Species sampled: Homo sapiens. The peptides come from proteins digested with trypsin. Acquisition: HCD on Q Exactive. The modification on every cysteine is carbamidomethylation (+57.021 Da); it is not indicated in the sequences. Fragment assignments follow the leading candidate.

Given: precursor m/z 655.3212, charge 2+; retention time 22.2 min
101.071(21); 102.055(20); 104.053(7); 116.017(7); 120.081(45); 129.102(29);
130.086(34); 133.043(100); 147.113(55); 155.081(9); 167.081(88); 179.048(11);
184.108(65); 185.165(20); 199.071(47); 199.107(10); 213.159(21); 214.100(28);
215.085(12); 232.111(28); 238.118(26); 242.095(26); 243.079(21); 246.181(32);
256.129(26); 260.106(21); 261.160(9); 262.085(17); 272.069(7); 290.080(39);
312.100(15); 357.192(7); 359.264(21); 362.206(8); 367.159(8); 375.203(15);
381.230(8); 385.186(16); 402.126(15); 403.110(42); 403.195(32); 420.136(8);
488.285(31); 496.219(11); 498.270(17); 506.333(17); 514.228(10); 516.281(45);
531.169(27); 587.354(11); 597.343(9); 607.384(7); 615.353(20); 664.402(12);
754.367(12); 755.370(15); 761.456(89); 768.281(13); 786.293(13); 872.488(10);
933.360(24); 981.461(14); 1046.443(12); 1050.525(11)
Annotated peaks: 133.043: imm(C(cam)); 761.456: y7+; 147.113: y1+; 516.281: internal PGTFL; 120.081: imm(F); 403.110: b3-NH3+; 290.080: internal CE; 130.086: y1-NH3+; 246.181: y2+; 403.195: internal PGTF; 129.102: y1-H2O+; 232.111: a2+; 531.169: b4-H2O+; 256.129: internal PGT; 242.095: b2-H2O+; 238.118: internal PGT-H2O; 933.360: b8-H2O+; 213.159: internal LV; 260.106: b2+; 243.079: b2-NH3+; 359.264: y3+; 101.071: a1+; 615.353: internal PGTFLV; 185.165: internal LV-CO; 102.055: imm(E); 506.333: y4+; 262.085: internal CE-CO; 402.126: b3-H2O+; 786.293: b7-H2O+; 1046.443: b9-H2O+; 664.402: y6+; 1050.525: y9+; 872.488: y8-H2O+; 155.081: internal PG; 261.160: internal FL; 381.230: y7++; 420.136: b3+; 362.206: internal TFL; 272.069: internal CE-H2O; 607.384: y5+; 104.053: imm(M)
Assignment: QMCEPGTFLVK (prob. 0.99)
Cleavage: one end was not made by the enzyme; Order taken from the database: Q1-M2